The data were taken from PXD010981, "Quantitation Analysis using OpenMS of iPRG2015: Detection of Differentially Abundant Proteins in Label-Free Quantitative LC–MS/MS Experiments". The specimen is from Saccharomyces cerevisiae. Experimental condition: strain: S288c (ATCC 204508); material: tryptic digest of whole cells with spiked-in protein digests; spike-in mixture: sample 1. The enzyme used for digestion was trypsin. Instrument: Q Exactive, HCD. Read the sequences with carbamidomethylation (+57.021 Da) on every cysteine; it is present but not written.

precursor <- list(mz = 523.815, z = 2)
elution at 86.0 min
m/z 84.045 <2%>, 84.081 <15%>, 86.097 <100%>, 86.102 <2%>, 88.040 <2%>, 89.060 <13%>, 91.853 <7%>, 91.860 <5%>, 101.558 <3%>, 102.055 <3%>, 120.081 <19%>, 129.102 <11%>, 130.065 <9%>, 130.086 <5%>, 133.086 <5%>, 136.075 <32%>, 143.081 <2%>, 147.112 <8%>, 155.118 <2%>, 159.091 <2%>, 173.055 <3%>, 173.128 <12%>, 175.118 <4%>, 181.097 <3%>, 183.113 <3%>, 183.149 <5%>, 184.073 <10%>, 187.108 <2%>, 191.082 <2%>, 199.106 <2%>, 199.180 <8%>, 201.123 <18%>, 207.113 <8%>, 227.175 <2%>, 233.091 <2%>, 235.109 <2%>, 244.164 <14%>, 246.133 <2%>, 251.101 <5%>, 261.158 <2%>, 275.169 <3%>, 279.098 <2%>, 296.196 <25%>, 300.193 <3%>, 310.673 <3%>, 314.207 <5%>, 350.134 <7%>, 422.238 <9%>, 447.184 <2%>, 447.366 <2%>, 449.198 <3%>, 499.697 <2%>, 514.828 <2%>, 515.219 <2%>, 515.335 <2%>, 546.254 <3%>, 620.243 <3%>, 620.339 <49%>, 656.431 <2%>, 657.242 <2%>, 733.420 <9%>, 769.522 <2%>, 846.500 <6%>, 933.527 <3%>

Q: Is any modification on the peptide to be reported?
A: No, there is none to report.

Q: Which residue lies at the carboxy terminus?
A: Lysine, K.

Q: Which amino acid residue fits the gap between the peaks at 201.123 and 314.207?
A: Spacing 113.084 -> leucine or isoleucine (L/I), residue mass 113.084.

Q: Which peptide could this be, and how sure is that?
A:
  LSLLPTFGAK 99%

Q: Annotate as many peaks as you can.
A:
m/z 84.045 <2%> ?, 84.081 <15%> K-NH3 immonium, 86.097 <100%> L/I immonium, 86.102 <2%> ?, 88.040 <2%> ?, 89.060 <13%> ?, 91.853 <7%> ?, 91.860 <5%> ?, 101.558 <3%> ?, 102.055 <3%> ?, 120.081 <19%> F immonium, 129.102 <11%> y1-H2O, 130.065 <9%> ?, 130.086 <5%> y1-NH3, 133.086 <5%> ?, 136.075 <32%> ?, 143.081 <2%> ?, 147.112 <8%> y1, 155.118 <2%> ?, 159.091 <2%> ?, 173.055 <3%> ?, 173.128 <12%> a2, 175.118 <4%> ?, 181.097 <3%> int. PT-H2O, 183.113 <3%> b2-H2O, 183.149 <5%> ?, 184.073 <10%> ?, 187.108 <2%> ?, 191.082 <2%> ?, 199.106 <2%> int. PT, 199.180 <8%> int. LL-CO, 201.123 <18%> b2, 207.113 <8%> ?, 227.175 <2%> int. LL, 233.091 <2%> ?, 235.109 <2%> ?, 244.164 <14%> ?, 246.133 <2%> ?, 251.101 <5%> ?, 261.158 <2%> ?, 275.169 <3%> y3, 279.098 <2%> ?, 296.196 <25%> b3-H2O, 300.193 <3%> ?, 310.673 <3%> y6^2, 314.207 <5%> b3, 350.134 <7%> ?, 422.238 <9%> y4, 447.184 <2%> ?, 447.366 <2%> ?, 449.198 <3%> ?, 499.697 <2%> ?, 514.828 <2%> ?, 515.219 <2%> ?, 515.335 <2%> ?, 546.254 <3%> ?, 620.243 <3%> ?, 620.339 <49%> y6, 656.431 <2%> ?, 657.242 <2%> ?, 733.420 <9%> y7, 769.522 <2%> ?, 846.500 <6%> y8, 933.527 <3%> y9

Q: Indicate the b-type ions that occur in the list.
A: b2 and b3.

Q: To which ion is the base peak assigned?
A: m/z 86.097 = L/I immonium; the immonium ion of leucine or isoleucine.